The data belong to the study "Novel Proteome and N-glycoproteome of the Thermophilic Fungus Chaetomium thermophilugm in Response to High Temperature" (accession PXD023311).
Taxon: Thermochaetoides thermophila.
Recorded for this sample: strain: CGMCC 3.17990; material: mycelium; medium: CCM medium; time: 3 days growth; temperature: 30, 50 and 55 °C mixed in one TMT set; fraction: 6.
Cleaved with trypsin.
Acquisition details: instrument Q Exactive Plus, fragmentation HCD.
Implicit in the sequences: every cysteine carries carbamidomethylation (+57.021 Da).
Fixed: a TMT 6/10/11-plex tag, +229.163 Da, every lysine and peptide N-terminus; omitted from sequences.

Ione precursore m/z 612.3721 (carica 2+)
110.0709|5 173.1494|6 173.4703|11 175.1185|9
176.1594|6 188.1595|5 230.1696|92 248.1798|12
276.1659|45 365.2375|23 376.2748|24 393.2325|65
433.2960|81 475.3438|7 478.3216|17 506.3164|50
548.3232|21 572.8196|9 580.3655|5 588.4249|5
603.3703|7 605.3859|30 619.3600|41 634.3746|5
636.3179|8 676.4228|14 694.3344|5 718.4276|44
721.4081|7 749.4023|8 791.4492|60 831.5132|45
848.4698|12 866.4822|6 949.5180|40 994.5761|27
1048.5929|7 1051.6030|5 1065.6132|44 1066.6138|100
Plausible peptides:
#1 YIVADGK, probability 0.99
Modified residues: only the fixed ones
Share of listed intensity explained: 62%
Cleavages seen: 6 of 6
Organism: Chaetomium thermophilum
Fragment assignments:
110.0709|5(unknown) 173.1494|6(unknown) 173.4703|11(unknown) 175.1185|9(unknown)
176.1594|6(unknown) 188.1595|5(unknown) 230.1696|92(intact tag) 248.1798|12(unknown)
276.1659|45(unknown) 365.2375|23(a1) 376.2748|24(y1) 393.2325|65(b1)
433.2960|81(y2) 475.3438|7(unknown) 478.3216|17(a2) 506.3164|50(b2)
548.3232|21(y3) 572.8196|9(unknown) 580.3655|5(unknown) 588.4249|5(unknown)
603.3703|7(parent-H2O²⁺) 605.3859|30(b3) 619.3600|41(y4) 634.3746|5(unknown)
636.3179|8(unknown) 676.4228|14(b4) 694.3344|5(unknown) 718.4276|44(y5)
721.4081|7(unknown) 749.4023|8(unknown) 791.4492|60(b5) 831.5132|45(y6)
848.4698|12(b6) 866.4822|6(unknown) 949.5180|40(unknown) 994.5761|27(unknown)
1048.5929|7(unknown) 1051.6030|5(unknown) 1065.6132|44(unknown) 1066.6138|100(unknown)